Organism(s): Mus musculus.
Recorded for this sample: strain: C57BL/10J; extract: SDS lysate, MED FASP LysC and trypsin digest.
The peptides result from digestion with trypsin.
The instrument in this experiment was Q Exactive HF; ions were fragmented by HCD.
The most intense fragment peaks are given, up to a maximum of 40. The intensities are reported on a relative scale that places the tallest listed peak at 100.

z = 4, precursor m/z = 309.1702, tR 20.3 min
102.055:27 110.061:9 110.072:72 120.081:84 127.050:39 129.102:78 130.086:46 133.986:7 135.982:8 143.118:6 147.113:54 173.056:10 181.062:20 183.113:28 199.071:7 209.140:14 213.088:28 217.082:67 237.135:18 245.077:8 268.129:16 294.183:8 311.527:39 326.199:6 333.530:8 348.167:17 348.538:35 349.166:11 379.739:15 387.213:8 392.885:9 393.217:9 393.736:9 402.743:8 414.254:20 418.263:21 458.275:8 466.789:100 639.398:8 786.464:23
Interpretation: GDEPKRSVAFK (confidence 0.99)
Formula: C54H88N16O17
Precursor mass error: +0.3 ppm
Intensity explained: 60%
Residues the ladder does not order: K5-V8
Peaks accounted for:
  102.055 imm(E)
  120.081 imm(F)
  129.102 y1-H2O
  130.086 y1-NH3
  147.113 y1
  173.056 b2
  183.113 y3 2+
  217.082 int. DE-CO
  245.077 int. DE
  294.183 y2
  311.527 y8 3+
  392.885 y10 3+
  393.217 y10 3+ 13C
  418.263 y7 2+
  458.275 y8-NH3 2+
  466.789 y8 2+
  639.398 int. PKRSVA